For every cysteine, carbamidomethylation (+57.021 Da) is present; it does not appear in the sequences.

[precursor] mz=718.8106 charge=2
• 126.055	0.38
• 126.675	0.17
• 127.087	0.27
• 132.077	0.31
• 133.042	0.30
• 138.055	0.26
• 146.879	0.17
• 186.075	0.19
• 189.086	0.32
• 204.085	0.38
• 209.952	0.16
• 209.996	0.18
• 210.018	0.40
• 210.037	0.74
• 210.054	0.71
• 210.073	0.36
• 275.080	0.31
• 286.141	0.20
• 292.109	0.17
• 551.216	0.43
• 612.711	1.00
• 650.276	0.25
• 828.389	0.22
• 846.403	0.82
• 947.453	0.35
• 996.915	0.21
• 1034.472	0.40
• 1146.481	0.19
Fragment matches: 551.216 -> y4; 650.276 -> y5 +V; 846.403 -> y7 +PV; 947.453 -> y8 +T; 1034.472 -> y9 +S; 275.080 -> b3 +GGC; 828.389 -> y7-H2O; 286.141 -> int STP; 133.042 -> imm(C(cam))
Potential peptides:
#1 GGCQSTPVVCEDK (confidence 0.99)
Modified residues: only the fixed ones
Chemical formula: C56H93N17O23S2
Matched intensity: 33%
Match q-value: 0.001
Species: Dictyostelium discoideum
Observed mass: 1435.607 Da

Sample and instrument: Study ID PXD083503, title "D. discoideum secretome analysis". The sample was taken from Dictyostelium discoideum. Recorded for this sample: material: culture supernatant (secretome); treatment: starvation; time: 6 h; medium: phosphate buffer-sorbitol with 100 µM CaCl2. Protease: trypsin. Measured on Q Exactive.